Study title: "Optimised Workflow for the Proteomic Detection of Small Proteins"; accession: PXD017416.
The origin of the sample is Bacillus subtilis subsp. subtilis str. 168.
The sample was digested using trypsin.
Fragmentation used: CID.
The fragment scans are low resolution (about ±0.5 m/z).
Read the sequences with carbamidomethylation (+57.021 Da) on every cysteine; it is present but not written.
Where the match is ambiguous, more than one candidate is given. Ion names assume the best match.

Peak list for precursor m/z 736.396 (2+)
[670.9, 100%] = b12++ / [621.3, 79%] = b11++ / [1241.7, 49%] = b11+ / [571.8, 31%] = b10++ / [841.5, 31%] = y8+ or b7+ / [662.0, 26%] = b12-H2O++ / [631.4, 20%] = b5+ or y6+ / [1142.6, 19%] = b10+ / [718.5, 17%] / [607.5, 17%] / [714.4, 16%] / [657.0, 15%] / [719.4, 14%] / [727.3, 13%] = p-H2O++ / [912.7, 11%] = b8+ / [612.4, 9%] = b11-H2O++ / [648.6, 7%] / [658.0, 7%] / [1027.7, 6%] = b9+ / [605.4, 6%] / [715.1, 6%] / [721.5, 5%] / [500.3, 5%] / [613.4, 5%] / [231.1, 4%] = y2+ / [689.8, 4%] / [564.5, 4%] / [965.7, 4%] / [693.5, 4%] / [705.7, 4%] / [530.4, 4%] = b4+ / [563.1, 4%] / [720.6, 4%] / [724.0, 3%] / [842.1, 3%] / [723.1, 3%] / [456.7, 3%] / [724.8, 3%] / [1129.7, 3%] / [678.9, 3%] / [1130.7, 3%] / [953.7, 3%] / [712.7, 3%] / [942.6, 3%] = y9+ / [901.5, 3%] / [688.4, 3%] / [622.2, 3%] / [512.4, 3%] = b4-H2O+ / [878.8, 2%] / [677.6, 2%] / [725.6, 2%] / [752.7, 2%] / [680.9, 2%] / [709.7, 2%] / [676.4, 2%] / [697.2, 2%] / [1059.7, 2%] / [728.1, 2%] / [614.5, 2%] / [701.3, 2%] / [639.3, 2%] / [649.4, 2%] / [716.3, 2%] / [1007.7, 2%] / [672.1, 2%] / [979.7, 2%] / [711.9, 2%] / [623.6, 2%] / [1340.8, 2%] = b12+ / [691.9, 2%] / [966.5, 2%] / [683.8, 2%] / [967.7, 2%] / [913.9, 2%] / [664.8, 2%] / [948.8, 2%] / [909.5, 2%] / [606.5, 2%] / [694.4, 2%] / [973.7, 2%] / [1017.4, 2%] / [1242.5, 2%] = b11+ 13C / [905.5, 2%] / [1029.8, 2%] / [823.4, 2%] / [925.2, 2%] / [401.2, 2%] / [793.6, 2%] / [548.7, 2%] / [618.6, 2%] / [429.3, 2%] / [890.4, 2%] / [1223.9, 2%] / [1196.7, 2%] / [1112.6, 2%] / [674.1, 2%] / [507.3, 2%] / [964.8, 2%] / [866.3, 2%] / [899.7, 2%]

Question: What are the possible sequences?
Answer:
1. RIMETPIADDVVL [99%]

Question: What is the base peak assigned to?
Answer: Peak at m/z 670.9, assigned b12++: the first 12 residues (RIMETPIADDVV), charge 2+.

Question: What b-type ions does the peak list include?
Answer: b4, b8, b9, b10, b11 and b12.

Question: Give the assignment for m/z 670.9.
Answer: For m/z 670.9, the assignment is b12++: the first 12 residues (RIMETPIADDVV), charge 2+.

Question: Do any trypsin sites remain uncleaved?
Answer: Missed cleavage count: 1; located after R1.